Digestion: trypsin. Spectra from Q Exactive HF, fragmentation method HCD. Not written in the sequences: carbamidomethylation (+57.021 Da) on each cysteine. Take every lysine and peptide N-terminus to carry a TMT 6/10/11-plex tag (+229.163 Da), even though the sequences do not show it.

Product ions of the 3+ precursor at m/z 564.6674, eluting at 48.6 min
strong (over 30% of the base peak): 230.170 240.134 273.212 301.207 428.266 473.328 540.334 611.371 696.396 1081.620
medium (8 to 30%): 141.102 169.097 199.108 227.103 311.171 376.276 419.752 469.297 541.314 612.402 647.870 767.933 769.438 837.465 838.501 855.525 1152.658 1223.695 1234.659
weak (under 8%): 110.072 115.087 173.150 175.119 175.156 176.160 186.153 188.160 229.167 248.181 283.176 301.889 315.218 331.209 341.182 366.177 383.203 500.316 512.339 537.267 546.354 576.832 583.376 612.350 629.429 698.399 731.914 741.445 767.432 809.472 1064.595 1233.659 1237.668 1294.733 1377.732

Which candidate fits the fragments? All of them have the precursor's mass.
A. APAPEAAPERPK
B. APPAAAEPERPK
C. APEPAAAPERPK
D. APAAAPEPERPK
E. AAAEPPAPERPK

D
How many b and y ions does each candidate match? 14 for A, 11 for B, 11 for C, 20 for D and 9 for E.

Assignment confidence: firm
Peak assignments: internal PA-CO (141.10); internal PA (169.10); internal PE-CO (199.11); internal PE (227.10); intact tag (230.17); internal PAA (240.13); a1 (273.21); b1 (301.21); internal PAAA (311.17); y3++ (315.22); y1 (376.28); internal PER (383.20); y5-NH3++ (419.75); y5++ (428.27); b3 (469.30); y2 (473.33); a4 (512.34); internal PAAAPE (537.27); b4 (540.33); y7++ (541.31); y8++ (576.83); a5 (583.38); b5 (611.37); y9++ (612.35); y3-NH3 (612.40); y3 (629.43); y10++ (647.87); y11++ (696.40); y4-NH3 (741.45); a7 (809.47); b7 (837.47); y5-NH3 (838.50); y5 (855.53); y7-NH3 (1064.60); y7 (1081.62); y8 (1152.66); y9 (1223.70); y10 (1294.73)